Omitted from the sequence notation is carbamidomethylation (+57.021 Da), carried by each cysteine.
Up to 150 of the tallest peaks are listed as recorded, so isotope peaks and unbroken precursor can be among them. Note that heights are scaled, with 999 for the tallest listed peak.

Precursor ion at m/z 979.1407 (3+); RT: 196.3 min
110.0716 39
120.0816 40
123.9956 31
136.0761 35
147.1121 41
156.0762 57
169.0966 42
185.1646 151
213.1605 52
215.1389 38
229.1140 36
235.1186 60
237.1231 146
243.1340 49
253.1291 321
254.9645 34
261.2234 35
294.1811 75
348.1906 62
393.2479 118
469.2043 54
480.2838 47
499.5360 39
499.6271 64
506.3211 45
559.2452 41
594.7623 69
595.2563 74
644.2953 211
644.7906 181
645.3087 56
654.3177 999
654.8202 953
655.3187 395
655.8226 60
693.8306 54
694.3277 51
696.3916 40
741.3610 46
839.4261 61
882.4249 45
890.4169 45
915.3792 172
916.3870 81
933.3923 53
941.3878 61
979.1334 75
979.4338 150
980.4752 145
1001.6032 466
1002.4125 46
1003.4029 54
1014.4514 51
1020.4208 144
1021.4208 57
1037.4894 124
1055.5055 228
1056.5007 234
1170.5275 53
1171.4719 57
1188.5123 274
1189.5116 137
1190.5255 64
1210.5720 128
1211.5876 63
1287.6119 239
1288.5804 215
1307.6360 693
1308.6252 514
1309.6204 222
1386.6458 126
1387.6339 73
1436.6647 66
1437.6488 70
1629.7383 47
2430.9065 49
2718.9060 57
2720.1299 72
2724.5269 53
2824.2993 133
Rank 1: AFGPSETNESPAVVLEPPVVSMEVSEPH
Estimated confidence: probable
Mods: none
Molecular formula: C129H199N31O45S
Matched intensity: 54%
Backbone bonds with an ion: 12 of 27
Neutral mass: 2934.400 Da
Order not fixed by the main ion series: A1-E9, P11-A12, P18-V19, S21-V24, S25-E26
Assignments: 156.0762 y1, 253.1291 y2, 469.2043 y4, 915.3792 y8, 1014.4514 y9, 1210.5720 y11, 1307.6360 y12, 654.3177 y12++, 1436.6647 y13, 933.3923 b9, 1020.4208 b10, 1188.5123 b12, 1386.6458 b14, 235.1186 y2-H2O, 645.3087 y12-H2O++, 1002.4125 b10-H2O, 1003.4029 b10-NH3, 1171.4719 b12-NH3, 979.1334 precursor+++, 169.0966 internal PA, 185.1646 internal VL-CO, 213.1605 internal VL, 215.1389 internal LE-CO, 243.1340 internal LE, 294.1811 internal PPV, 393.2479 internal PPVV, 110.0716 H immonium, 120.0816 F immonium, 654.8202 y12++ M+1, 655.3187 y12++ M+2, 655.8226 y12++ M+3, 916.3870 y8 M+1, 1021.4208 b10 M+1, 1189.5116 b12 M+1

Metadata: Taxonomy: Homo sapiens. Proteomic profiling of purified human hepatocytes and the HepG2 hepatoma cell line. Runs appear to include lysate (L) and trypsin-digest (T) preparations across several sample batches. The sample: method: Q Exactive, LC-MS/MS. Fragmentation technique: HCD.